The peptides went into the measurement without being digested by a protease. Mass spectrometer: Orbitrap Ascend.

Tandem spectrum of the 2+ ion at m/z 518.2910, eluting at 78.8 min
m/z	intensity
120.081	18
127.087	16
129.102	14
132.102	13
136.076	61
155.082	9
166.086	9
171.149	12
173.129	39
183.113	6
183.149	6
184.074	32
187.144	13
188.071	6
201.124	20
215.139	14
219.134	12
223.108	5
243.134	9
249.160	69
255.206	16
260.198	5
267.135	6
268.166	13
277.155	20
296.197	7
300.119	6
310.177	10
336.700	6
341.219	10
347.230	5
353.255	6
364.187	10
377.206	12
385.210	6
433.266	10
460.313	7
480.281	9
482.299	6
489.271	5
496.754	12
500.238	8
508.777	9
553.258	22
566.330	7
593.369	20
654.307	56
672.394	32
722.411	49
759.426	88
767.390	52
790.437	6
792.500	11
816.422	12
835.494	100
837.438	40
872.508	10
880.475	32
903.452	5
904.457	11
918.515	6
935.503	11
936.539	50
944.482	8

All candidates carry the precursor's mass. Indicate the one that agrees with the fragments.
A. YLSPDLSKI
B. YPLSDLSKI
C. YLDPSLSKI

The peptide is YLSPDLSKI (A). The b and y ion matches total 10 for A, 5 for B and 7 for C.

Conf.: 99%
Labelled peaks: 132.102 y1+; 136.076 Imm-Y; 249.160 a2+; 260.198 y2+; 277.155 b2+; 300.119 internal-SPD; 336.700 y6++; 347.230 y3+; 364.187 b3+; 460.313 y4+; 672.394 y6+; 759.426 y7+; 872.508 y8+
Apparently also in the isolation window: VTLELAVYK, 2+, precursor 518.31. Ions: 201.124 b2+; 310.177 y2+; 480.281 y4+; 593.369 y5+; 722.411 y6+; 835.494 y7+; 936.539 y8+